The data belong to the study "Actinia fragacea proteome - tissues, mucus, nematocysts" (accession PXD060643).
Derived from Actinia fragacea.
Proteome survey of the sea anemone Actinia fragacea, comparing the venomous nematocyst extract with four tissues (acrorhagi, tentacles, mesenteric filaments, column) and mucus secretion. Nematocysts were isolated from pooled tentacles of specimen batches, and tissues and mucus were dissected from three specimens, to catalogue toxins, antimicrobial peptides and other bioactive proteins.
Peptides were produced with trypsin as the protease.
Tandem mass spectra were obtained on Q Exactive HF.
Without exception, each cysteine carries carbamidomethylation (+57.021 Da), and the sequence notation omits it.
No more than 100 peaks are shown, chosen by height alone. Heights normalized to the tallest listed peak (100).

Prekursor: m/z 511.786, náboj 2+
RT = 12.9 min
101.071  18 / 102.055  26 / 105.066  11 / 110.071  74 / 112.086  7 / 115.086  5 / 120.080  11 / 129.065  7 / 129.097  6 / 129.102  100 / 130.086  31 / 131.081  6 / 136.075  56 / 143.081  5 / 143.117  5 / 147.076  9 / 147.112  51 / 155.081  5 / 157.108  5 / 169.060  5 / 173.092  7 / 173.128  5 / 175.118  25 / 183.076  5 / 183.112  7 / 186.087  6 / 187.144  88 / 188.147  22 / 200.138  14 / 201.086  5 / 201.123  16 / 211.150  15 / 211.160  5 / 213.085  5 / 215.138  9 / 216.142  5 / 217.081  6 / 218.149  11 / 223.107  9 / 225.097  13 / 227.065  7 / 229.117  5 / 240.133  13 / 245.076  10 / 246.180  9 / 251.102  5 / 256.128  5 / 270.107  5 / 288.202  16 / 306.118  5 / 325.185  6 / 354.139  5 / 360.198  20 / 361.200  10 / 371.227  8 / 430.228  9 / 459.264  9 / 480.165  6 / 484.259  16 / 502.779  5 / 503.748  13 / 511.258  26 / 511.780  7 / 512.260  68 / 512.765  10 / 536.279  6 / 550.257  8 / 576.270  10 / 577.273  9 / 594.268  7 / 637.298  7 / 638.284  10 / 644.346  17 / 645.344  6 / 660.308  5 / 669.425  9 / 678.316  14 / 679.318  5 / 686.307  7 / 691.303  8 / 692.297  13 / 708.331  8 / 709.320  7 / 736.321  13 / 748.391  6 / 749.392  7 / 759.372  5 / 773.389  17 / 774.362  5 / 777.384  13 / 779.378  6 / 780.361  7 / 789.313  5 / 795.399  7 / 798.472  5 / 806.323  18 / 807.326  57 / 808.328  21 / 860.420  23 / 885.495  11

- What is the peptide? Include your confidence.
  HSEPVQVVK
ID confidence: 99%

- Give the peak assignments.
  101.071 (Q immonium) | 102.055 (E immonium) | 110.071 (H immonium) | 129.102 (y_1-H2O) | 130.086 (y_1-NH3) | 147.112 (y_1) | 225.097 (b_2) | 246.180 (y_2) | 325.185 (internal PVQ) | 354.139 (b_3) | 502.779 (precursor-H2O^2+) | 511.780 (precursor^2+) | 550.257 (b_5) | 660.308 (b_6-H2O) | 669.425 (y_6) | 678.316 (b_6) | 679.318 (b_6 M+1) | 749.392 (a_7) | 759.372 (b_7-H2O) | 777.384 (b_7) | 798.472 (y_7) | 885.495 (y_8)
Further peaks fit a co-eluting peptide: YSEGQVGQR/2 at m/z 512.25, with 175.118 (y_1) | 251.102 (b_2) | 360.198 (y_3) | 459.264 (y_4) | 644.346 (y_6) | 773.389 (y_7) | 860.420 (y_8)